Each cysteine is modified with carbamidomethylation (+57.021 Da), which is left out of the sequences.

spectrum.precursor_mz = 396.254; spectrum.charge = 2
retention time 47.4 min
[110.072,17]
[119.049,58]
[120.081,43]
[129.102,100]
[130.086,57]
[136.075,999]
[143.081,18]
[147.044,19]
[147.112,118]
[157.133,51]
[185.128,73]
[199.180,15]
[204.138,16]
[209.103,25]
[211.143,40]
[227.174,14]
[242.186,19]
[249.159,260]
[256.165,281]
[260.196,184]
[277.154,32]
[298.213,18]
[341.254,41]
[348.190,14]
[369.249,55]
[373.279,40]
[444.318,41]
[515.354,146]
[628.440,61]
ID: YLAAILK
ID confidence: moderate
Close rivals: YIAALLK [very low]
Precursor neutral mass: 790.493 Da
What each peak is for the first candidate: y1 +K (147.112) | y2 +L (260.196) | y3 +I (373.279) | y4 +A (444.318) | y5 +A (515.354) | y6 +L (628.440) | b2 +YL (277.154) | b3 +A (348.190) | y1-H2O (129.102) | y1-NH3 (130.086) | y2-H2O (242.186) | a2 (249.159) | internal AA (143.081) | internal LA-CO (157.133) | internal LA (185.128) | internal IL-CO (199.180) | internal IL (227.174) | internal LAA (256.165) | internal AIL (298.213) | internal LAAI (369.249) | immonium Y (136.075)

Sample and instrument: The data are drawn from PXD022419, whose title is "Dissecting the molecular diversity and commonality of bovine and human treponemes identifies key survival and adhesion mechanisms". Comparative genomics of bovine digital dermatitis treponemes, human treponemes and a bovine gastrointestinal treponeme, supported by shotgun proteomics of the sequenced strains grown in routine culture. Proteomes were used to confirm expression of genes unique to bovine strains, such as the phosphate utilisation cluster and the mannuronic acid sugar pathway. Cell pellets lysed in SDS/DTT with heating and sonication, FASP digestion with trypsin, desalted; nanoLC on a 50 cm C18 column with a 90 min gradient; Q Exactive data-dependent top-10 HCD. Proteins were subjected to digestion with trypsin. Instrument | Q Exactive.